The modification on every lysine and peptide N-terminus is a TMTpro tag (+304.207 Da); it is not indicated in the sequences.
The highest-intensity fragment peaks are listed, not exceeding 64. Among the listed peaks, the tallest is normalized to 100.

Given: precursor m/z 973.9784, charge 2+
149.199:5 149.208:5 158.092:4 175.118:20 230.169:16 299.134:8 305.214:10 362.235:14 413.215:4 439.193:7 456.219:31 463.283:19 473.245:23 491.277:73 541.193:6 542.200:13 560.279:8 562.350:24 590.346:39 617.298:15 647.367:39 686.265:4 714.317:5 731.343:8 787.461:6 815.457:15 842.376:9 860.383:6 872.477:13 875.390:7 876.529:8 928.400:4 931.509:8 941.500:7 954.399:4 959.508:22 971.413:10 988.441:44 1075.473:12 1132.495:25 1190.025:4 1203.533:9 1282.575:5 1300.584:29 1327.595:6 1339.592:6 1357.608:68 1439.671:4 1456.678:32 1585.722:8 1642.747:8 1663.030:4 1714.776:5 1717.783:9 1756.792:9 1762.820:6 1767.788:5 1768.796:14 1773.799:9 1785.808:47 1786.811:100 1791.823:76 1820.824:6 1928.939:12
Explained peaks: y1-NH3 158.092, y1 175.118, internal-P[+15.9949]GQ 299.134, cleaved tag 305.214, b1 362.235, y4-NH3 456.219, a2 463.283, y4 473.245, b2 491.277, y5 560.279, a3 562.350, b3 590.346, y6 617.298, b4 647.367, y7-NH3 714.317, y7 731.343, a6 787.461, b6 815.457, b7 872.477, y9 875.390, a8 931.509, b8-H2O 941.500, b8 959.508, y10-NH3 971.413, y10 988.441, y11 1075.473, y12 1132.495, y13 1203.533, y14-H2O 1282.575, y14 1300.584, y15-H2O 1339.592, y15 1357.608, y16 1456.678, y17 1585.722
Peptide call: GEVGPAGSP[+15.9949]GSNGSP[+15.9949]GQR [more likely than not, 75%]

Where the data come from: Sample from Mus musculus. Sample details: strain: C57BL/6J; genotype: wild type; mixed in run: ages 6, 15, 24 and 30 months. Proteolysis was carried out with trypsin. Acquired on Orbitrap Fusion Lumos.